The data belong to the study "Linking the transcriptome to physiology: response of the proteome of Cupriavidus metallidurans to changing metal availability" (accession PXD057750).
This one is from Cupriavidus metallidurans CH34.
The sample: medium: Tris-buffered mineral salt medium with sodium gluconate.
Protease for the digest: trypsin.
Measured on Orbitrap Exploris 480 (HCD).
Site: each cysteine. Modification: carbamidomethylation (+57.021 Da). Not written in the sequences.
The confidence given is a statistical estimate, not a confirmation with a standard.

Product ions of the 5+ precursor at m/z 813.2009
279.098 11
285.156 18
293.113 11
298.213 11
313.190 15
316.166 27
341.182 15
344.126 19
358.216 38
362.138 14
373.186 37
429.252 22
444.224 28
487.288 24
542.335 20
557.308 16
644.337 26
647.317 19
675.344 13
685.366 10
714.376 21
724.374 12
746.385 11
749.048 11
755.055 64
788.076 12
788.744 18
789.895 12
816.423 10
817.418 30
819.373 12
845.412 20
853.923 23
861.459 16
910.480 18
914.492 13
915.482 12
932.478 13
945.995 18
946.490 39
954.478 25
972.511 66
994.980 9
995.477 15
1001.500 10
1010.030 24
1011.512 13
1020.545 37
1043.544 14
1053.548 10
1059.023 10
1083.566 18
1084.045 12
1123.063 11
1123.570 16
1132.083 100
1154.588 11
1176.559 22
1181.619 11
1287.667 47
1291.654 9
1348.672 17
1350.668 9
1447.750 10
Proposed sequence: ILMLAGDFAEDYETMVPFQALQMVGHTVHAVCPDKK
Probability correct: 99%
PTMs: only the fixed ones
Elemental formula: C181H281N45O53S4
Error: +3.0 ppm
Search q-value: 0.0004
Protein: Intracellular protease/amidase/DJ-1/PfpI family (Rmet_0310, Q1LRN0)
Position in protein: 22-57
Protein's organism: Cupriavidus metallidurans
Order taken from the database: I1-M3, L4-A5, G6-D7, E10-D11, Y12-M15, P33-K36
Fragment annotation:
1132.083,y20^2+
755.055,y20^3+
946.490,y17^2+ iso1
358.216,b3
373.186,int. PFQ
817.418,y7
444.224,int. PFQA
316.166,int. MLA
954.478,y8
487.288,y4
1010.030,y18^2+
853.923,y15^2+
1176.559,b11
429.252,int. LMLA
714.376,b7
845.412,y15-NH3^2+
542.335,b5
647.317,y5
344.126,int. ETM-H2O
910.480,y16^2+
1083.566,y19^2+
945.995,y17^2+
1348.672,y12
557.308,int. PFQAL
1123.570,y20-NH3^2+
861.459,b8
341.182,int. PDK
362.138,int. ETM
914.492,b9-H2O
932.478,b9
789.895,y14^2+
724.374,y13^2+
788.076,y21^3+
279.098,int. DY
746.385,y6
1181.619,y21^2+
293.113,int. YE
1154.588,y10
1123.063,y20-H2O^2+
685.366,int. PFQALQ
1001.500,y18-NH3^2+
1053.548,y9
1447.750,y13
1291.654,y11